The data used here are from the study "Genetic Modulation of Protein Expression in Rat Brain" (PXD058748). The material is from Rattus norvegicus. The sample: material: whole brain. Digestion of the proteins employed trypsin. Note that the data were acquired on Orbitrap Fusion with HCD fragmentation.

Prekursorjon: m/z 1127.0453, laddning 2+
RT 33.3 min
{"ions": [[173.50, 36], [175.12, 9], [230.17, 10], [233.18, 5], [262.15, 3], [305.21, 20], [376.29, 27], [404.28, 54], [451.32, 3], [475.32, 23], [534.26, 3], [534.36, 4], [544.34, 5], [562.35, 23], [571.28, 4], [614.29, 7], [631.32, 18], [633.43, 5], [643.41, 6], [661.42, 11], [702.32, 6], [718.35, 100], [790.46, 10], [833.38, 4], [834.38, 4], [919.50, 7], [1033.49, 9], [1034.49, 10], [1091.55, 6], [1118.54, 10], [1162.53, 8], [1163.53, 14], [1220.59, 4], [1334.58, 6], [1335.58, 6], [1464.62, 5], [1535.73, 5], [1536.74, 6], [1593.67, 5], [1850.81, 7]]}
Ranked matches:
- [TMTpro]-VASVEEGDESLDSPGSQSR, 99%
Formula: C85[13C]7H150N24[15N]2O39 | Monoisotopic mass: 2252.0729 Da | Bonds covered: 14 of 18 | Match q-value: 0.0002 | Protein's organism: Rattus norvegicus | Neutral mass: 2252.076 Da | Order not fixed by the main ion series: G7-D8, S10-L11, G15-Q17
Fragment matches: 718.35: y7+; 404.28: b1+; 376.29: a1+; 475.32: b2+; 562.35: b3+; 305.21: cleaved tag; 631.32: y6+; 661.42: b4+; 790.46: b5+; 1034.49: y10+ iso1; 1118.54: precursor-NH3++; 1033.49: y10+; 175.12: y1+; 1162.53: y11+; 919.50: b6+; 614.29: y6-NH3+; 1091.55: b8+; 1335.58: y13+ iso1; 643.41: b4-H2O+; 1536.74: b12+ iso1; 1334.58: y13+; 544.34: b3-H2O+; 1535.73: b12+; 633.43: a4+; 834.38: y8+ iso1; 833.38: y8+; 1220.59: b9+; 534.36: a3+; 534.26: y5+; 262.15: y2+